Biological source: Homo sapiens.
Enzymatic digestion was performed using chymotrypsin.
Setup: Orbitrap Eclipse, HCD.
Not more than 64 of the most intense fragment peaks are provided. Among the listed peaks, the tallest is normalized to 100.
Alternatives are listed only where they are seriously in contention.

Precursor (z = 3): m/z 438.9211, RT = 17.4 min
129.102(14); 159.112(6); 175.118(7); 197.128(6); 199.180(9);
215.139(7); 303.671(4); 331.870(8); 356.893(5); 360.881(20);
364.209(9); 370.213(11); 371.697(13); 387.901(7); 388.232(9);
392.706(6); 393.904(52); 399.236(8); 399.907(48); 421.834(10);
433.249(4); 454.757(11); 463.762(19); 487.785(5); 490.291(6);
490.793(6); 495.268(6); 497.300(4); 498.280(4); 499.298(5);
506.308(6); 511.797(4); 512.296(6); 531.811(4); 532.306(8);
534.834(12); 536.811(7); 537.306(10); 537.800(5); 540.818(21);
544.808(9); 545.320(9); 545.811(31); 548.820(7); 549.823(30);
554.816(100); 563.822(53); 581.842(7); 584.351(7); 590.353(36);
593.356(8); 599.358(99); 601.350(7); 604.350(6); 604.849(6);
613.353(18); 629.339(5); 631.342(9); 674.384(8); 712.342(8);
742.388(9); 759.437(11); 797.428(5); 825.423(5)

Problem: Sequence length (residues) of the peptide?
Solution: Residue count: 11.

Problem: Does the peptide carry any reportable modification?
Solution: No, there is none to report.

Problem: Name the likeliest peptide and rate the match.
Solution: ELRNKERISVA
Estimated probability: 0.99

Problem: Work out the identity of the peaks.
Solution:
ion	m/z
a2	215.139
b3	399.236
precursor-NH3+++	433.249
b7-H2O++	454.757
b7++	463.762
b4-H2O	495.268
b8-NH3++	511.797
y9++	536.811
b9-H2O++	554.816
b9++	563.822
y10-H2O++	584.351
y10++	593.356
b10-H2O++	604.350
b10-NH3++	604.849
b10++	613.353
y6	674.384

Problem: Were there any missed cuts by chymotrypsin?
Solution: 1; cleavage was missed after L2.

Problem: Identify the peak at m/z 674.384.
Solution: The m/z 674.384 peak is y6, meaning the last 6 residues (ERISVA), charge 1+.